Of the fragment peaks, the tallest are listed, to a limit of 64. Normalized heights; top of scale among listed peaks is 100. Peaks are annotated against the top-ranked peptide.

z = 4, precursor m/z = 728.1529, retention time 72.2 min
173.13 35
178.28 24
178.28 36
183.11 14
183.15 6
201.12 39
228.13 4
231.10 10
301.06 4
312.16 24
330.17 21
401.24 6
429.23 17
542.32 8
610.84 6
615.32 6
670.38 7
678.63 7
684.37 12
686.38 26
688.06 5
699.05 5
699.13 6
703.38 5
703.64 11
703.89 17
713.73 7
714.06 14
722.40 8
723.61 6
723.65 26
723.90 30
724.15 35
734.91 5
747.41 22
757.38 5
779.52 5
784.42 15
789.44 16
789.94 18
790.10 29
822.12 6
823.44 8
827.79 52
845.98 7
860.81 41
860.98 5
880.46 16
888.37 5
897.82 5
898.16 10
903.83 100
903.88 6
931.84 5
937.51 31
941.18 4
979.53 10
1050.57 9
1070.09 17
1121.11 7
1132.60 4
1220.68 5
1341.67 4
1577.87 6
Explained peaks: {"903.83": "y26^3", "827.79": "y24^3", "860.81": "y25^3", "201.12": "b2", "724.15": "parent-NH3^4 M+1", "173.13": "a2", "937.51": "y27^3", "723.90": "parent-NH3^4", "790.10": "y23^3", "686.38": "y7", "723.65": "parent-H2O^4", "312.16": "b3-H2O", "747.41": "y22^3", "330.17": "b3", "789.94": "y16^2 M+1", "429.23": "b4", "703.89": "y27^4 M+2", "1070.09": "y21^2", "789.44": "y16^2", "880.46": "y9", "714.06": "y21^3 M+1", "183.11": "b2-H2O", "684.37": "y14^2", "703.64": "y27^4 M+1", "231.10": "int. TE", "979.53": "y10", "1050.57": "y11", "542.32": "b5", "823.44": "y8", "713.73": "y21^3", "670.38": "b6", "845.98": "y17^2", "1577.87": "y16", "401.24": "a4", "610.84": "y13^2", "1220.68": "y13", "703.38": "y27^4", "228.13": "int. NL"}
Proposed sequence: VTEVLQTPDHVLPLFGLAVGHPANLSGK
Probability: 0.99
Formula: C133H213N35O38
Matched intensity: 79%
Bonds covered: 16 of 27
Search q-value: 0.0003
Protein's organism: Bacillus subtilis
Order not shown by the fragments: P8-V11, P13-L14, G16-L17, P22-K28

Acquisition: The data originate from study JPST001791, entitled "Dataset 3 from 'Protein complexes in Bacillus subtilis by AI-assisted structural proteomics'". Species of origin: Bacillus subtilis subsp. subtilis str. 168. The sample: strain: 168; material: cells, soluble proteome; treatment: in-cell crosslinking with DSSO; extract: crosslinked peptides enriched by cation exchange and size exclusion chromatography. Protein cleavage by trypsin. MS instrument: Orbitrap Fusion Lumos.